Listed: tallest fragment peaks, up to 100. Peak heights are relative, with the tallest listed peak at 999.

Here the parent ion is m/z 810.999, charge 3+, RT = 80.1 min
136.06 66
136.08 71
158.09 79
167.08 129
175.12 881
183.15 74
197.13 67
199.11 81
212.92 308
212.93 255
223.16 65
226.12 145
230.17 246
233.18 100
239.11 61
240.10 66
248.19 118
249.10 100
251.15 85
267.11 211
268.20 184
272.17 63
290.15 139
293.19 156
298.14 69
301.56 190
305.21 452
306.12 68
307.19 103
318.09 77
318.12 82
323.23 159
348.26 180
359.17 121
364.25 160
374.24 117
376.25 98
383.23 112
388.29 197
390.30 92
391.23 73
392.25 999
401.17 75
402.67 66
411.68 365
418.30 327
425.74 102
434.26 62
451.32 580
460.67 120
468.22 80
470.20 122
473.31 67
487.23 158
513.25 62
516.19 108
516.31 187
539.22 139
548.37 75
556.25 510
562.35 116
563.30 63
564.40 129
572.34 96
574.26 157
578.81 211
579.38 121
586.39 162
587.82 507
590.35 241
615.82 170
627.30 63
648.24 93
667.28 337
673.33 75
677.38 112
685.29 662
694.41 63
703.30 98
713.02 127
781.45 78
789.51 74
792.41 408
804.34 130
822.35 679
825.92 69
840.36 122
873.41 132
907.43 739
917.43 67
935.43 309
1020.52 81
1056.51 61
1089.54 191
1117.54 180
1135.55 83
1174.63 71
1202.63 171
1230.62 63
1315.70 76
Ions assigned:
mz,ion
175.12,y1
290.15,y2
648.24,y15³⁺
392.25,b1
590.35,b3
677.38,b4
792.41,b5
907.43,b6
1020.52,b7
158.09,y1-NH3
359.17,y3-H3PO4
487.23,y4-H3PO4
460.67,y7-H3PO4²⁺
572.34,b3-H2O
1089.54,b8-H3PO4
1202.63,b9-H3PO4
1315.70,b10-H3PO4
364.25,a1
562.35,a3
318.09,internal SDD
401.17,internal PTSD
516.19,internal PTSDD
305.21,whole tag
Putative IDs:
  [+304.2071]-SPTSDDIS[+79.9663]LLHES[+79.9663]QS[+79.9663]DR - very likely
Monoisotopic mass: 2429.9715 Da | Intensity explained: 32% | Backbone bonds with an ion: 9 of 16 | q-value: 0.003 | Protein: RING finger protein 11 (Rnf11, Q9QYK7) | Location: 7-23 | Precursor neutral mass: 2429.975 Da | Residues whose order the peaks leave open: S8-S15

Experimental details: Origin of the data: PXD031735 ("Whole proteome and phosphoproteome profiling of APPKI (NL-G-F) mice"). The sample analysed here came from Mus musculus. The sample: material: brain. Digest: trypsin. Mass spectrometer: Q Exactive HF. Fragmentation method: HCD.